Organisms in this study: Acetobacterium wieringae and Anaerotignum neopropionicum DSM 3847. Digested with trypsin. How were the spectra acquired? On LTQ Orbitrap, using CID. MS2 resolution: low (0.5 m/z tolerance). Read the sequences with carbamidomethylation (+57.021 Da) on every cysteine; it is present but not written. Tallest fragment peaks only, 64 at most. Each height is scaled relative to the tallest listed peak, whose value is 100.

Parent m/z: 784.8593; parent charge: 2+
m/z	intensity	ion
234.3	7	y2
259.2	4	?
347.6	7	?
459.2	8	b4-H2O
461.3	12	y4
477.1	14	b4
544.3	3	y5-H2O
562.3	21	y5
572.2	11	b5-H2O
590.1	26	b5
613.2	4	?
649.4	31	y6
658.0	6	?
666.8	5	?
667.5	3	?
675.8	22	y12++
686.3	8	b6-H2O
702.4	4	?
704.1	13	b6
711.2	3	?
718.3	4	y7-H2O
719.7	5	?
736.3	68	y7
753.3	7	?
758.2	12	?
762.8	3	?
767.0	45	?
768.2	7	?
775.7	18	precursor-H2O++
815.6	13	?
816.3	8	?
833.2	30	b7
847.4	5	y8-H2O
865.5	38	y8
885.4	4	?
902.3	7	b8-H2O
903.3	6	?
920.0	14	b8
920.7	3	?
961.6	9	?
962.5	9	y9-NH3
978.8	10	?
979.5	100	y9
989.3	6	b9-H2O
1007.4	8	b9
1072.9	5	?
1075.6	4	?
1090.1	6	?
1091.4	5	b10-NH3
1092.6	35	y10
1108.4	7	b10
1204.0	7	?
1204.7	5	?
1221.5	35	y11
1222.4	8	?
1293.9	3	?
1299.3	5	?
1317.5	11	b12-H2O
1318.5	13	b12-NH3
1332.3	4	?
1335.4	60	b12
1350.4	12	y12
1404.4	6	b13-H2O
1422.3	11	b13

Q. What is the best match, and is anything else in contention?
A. SMEEINESSTNISK - firm

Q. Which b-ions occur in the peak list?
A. b4, b5, b6, b7, b8, b9, b10, b12 and b13.

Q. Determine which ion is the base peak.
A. Ion y9 is the peak at m/z 979.5: the last 9 residues (NESSTNISK), charge 1+.